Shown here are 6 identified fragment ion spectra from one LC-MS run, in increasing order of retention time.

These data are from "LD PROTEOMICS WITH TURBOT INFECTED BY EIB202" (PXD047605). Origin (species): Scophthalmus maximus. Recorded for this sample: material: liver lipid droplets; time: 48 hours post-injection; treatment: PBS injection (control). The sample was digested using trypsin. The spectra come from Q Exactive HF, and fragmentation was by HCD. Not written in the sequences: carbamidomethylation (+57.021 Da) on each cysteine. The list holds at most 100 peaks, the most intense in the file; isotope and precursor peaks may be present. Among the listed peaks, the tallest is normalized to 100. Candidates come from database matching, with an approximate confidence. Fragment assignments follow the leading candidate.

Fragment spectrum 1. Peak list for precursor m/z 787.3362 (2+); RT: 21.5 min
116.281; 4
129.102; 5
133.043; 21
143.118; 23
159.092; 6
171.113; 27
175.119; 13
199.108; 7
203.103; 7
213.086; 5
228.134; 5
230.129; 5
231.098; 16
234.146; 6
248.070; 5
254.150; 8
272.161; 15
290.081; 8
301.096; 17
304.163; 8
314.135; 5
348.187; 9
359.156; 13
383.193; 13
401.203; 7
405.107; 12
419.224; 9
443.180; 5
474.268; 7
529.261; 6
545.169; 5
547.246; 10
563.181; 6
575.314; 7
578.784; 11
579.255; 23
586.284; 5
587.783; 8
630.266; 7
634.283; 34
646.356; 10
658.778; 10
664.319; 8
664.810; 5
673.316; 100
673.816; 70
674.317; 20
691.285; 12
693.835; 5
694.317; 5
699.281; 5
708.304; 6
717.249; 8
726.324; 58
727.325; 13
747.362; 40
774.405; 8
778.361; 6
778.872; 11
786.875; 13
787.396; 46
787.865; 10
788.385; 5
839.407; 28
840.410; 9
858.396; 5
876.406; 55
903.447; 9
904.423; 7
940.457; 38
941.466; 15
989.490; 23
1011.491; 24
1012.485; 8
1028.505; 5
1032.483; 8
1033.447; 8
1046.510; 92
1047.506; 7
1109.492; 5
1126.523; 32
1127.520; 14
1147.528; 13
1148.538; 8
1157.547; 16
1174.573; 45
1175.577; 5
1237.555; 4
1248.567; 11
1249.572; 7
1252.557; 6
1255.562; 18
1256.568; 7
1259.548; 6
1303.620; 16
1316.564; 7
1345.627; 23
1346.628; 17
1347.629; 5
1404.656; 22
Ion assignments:
234.15: y2 +SK
348.19: y3 +N
419.22: y4 +A
579.26: y5 +C
726.32: y6 +F
839.41: y7 +I
940.46: y8 +T
1011.49: y9 +A
1126.52: y10 +D
1255.56: y11 +E
708.30: y12++ +C
563.18: b5
129.10: y1-H2O
1109.49: y10-NH3
1237.56: y11-H2O
301.10: b3-H2O
545.17: b5-H2O
717.25: b7-H2O
405.11: int CED
133.04: imm(C(cam))
727.33: y6 iso1
840.41: y7 iso1
941.47: y8 iso1
1012.49: y9 iso1
1127.52: y10 iso1
1256.57: y11 iso1
Sequence: ASCEDATIFCANSK - 90%
Modifications: only the fixed ones
Precursor error: +1.9 ppm
Bonds covered: 11 of 13
Probable co-eluting peptide: AVTEQGLELSNEER (2+, m/z 787.89): b2 171.11, y1 175.12, b3 272.16, y2 304.16, b4 401.20, b5 529.26, y4 547.25, b6 586.28, y5 634.28, y6 747.36, y7 876.41, y8 989.49, y9 1046.51, y10 1174.57, y11 1303.62, y12 1404.66

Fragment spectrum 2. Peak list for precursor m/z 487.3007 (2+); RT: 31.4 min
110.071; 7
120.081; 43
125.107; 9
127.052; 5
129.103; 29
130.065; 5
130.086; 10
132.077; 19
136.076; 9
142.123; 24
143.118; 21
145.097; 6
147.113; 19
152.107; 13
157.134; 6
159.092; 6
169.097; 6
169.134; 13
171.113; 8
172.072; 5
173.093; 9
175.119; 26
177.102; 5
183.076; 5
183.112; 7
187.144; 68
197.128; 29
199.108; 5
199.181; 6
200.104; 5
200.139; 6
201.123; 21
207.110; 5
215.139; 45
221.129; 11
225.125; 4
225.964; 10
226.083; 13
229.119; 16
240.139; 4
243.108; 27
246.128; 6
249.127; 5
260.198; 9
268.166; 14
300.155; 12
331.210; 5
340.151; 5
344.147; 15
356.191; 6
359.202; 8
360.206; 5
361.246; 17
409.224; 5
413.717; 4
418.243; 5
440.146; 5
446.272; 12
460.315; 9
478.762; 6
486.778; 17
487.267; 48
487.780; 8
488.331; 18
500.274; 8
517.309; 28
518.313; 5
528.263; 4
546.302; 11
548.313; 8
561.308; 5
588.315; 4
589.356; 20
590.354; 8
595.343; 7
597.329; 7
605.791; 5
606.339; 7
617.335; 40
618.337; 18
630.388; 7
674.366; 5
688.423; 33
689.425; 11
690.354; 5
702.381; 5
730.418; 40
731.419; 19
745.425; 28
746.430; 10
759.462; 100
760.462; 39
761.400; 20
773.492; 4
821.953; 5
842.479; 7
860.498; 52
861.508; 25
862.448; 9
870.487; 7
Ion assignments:
147.11: y1 +K
260.20: y2 +L
361.25: y3 +T
460.32: y4 +V
589.36: y5 +E
688.42: y6 +V
759.46: y7 +A
860.50: y8 +T
215.14: b2 +LT
129.10: y1-H2O
130.09: y1-NH3
197.13: b2-H2O
268.17: b3-H2O
595.34: b6-H2O
187.14: a2
300.16: int AVE
590.35: y5 iso1
689.43: y6 iso1
760.46: y7 iso1
861.51: y8 iso1
Sequence: LTAVEVTLK - 99%
Modifications: none
Precursor error: +1.3 ppm
Bonds covered: 8 of 8

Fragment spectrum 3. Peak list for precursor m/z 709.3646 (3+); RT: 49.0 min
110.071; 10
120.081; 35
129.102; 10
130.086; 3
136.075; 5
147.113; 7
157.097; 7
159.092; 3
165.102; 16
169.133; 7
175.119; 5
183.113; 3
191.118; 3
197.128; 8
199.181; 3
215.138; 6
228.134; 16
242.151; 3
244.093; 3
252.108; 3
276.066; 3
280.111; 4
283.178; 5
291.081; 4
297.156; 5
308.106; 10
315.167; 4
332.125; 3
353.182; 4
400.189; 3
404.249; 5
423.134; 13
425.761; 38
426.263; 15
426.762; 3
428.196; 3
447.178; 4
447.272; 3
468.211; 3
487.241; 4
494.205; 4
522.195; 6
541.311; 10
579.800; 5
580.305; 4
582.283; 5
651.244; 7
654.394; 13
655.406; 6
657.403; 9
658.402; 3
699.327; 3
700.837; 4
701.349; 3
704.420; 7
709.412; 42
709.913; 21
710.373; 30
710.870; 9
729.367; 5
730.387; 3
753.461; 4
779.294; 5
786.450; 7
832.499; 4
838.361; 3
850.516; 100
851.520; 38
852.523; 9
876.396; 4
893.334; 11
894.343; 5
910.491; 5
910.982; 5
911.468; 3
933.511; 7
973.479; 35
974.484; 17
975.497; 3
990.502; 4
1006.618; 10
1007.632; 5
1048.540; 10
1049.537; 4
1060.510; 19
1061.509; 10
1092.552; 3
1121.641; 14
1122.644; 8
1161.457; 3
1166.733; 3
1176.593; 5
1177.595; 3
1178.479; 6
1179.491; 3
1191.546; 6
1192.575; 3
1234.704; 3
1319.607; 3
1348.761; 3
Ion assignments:
147.11: y1 +K
404.25: y4 +SGL
541.31: y5 +H
654.39: y6 +L
753.46: y7 +V
850.52: y8 +P
425.76: y8++
1006.62: y10 +GV
308.11: b2 +FC
423.13: b3 +D
522.20: b4 +V
651.24: b5 +E
779.29: b6 +Q
893.33: b7 +N
129.10: y1-H2O
130.09: y1-NH3
832.50: y8-H2O
280.11: a2
494.21: a4
157.10: int GV
169.13: int VP-CO
197.13: int VP
228.13: int NL
276.07: int CD
447.27: int PVLH
110.07: imm(H)
120.08: imm(F)
426.26: y8++ iso1
426.76: y8++ iso2
851.52: y8 iso1
852.52: y8 iso2
894.34: b7 iso1
Sequence: FCDVEQNLNGVPVLHSGLK - 99%
Modifications: only the fixed ones
Precursor error: +4.4 ppm
Bonds covered: 13 of 18

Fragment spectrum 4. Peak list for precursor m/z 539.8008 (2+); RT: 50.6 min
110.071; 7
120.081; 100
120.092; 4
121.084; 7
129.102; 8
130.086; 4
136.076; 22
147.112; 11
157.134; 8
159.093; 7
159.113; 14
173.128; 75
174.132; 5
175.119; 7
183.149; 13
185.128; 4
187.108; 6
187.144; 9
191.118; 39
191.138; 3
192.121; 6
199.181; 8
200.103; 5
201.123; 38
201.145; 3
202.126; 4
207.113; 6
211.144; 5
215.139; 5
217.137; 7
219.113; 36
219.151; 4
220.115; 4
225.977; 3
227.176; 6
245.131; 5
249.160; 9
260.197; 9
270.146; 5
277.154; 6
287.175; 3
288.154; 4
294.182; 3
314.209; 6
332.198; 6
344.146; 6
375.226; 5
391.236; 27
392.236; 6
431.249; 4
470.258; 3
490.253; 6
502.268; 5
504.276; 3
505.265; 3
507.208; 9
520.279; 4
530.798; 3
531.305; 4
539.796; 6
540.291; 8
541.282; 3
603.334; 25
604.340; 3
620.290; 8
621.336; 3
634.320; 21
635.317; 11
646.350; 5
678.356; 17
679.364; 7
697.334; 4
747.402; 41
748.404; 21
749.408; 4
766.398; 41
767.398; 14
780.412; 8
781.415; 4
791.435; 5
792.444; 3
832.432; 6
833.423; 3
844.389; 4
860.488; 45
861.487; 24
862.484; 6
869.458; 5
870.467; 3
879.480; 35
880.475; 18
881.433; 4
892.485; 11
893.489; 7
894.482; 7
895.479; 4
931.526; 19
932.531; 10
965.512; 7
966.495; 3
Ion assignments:
147.11: y1 +K
294.18: y2 +F
391.24: y3 +P
520.28: y4 +E
634.32: y5 +N
747.40: y6 +L
860.49: y7 +I
931.53: y8 +A
219.11: b2 +FA
332.20: b3 +I
129.10: y1-H2O
130.09: y1-NH3
277.15: y2-NH3
502.27: y4-H2O
191.12: a2
530.80: prec-H2O++
470.26: int ILNE
120.08: imm(F)
121.08: imm(F) iso1
192.12: a2 iso1
220.12: b2 iso1
392.24: y3 iso1
748.40: y6 iso1
749.41: y6 iso2
861.49: y7 iso1
862.48: y7 iso2
932.53: y8 iso1
Sequence: FAILNEPFK - 99%
Modifications: none
Precursor error: +1.1 ppm
Bonds covered: 8 of 8

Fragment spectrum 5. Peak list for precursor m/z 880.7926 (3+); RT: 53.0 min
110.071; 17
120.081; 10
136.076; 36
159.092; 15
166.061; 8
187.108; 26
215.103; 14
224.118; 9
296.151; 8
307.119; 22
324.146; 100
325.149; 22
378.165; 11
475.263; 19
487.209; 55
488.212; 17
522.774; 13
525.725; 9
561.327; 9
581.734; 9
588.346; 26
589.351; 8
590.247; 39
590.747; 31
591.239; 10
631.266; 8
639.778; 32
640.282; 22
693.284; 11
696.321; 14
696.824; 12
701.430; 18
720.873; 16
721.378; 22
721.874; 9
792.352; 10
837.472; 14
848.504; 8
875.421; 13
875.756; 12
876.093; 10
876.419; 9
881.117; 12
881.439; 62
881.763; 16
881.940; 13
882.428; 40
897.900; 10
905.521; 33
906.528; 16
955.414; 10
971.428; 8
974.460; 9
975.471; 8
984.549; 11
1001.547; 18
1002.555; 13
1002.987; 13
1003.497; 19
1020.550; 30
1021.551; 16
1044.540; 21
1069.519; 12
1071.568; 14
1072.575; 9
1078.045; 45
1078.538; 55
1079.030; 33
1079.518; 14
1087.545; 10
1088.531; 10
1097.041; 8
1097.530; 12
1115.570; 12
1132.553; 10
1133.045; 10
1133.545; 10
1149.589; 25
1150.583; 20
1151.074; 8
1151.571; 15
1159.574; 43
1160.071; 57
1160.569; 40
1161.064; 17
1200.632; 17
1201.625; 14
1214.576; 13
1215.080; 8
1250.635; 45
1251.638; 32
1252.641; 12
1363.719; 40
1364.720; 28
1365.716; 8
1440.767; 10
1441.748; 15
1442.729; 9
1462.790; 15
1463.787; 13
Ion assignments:
1001.55: y10
1115.57: y11 +N
720.87: y14++ +PLD
974.46: b9
1087.55: b10 +L
1200.63: b11 +L
721.38: y14++ iso1
721.87: y14++ iso2
975.47: b9 iso1
1002.56: y10 iso1
1201.63: b11 iso1
Sequence: M[Oxidation]GLANKDEVLLPLDNPSGNITGTVR - 90%
Modifications: oxidation on M1
Precursor error: -1.1 ppm
Bonds covered: 5 of 24
Probable co-eluting peptide: DVYASTPNHDDVQQSFYLAETLK (3+, m/z 881.08): b2 215.10, b3 378.17, y5 561.33, y7 837.47, y9 1071.57

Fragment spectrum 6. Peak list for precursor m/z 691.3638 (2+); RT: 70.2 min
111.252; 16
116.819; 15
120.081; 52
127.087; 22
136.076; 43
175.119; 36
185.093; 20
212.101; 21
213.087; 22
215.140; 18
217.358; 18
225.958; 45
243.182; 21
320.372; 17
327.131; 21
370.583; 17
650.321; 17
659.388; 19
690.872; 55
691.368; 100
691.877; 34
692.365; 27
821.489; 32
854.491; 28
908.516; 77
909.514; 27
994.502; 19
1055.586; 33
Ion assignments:
175.12: y1 +R
821.49: y7
908.52: y8 +S
1055.59: y9 +F
213.09: b2 +DP
327.13: b3 +N
185.09: a2
120.08: imm(F)
136.08: imm(Y)
909.51: y8 iso1
Sequence: DPNFSSVLYALR - 90%
Modifications: none
Precursor error: +6.7 ppm
Bonds covered: 5 of 11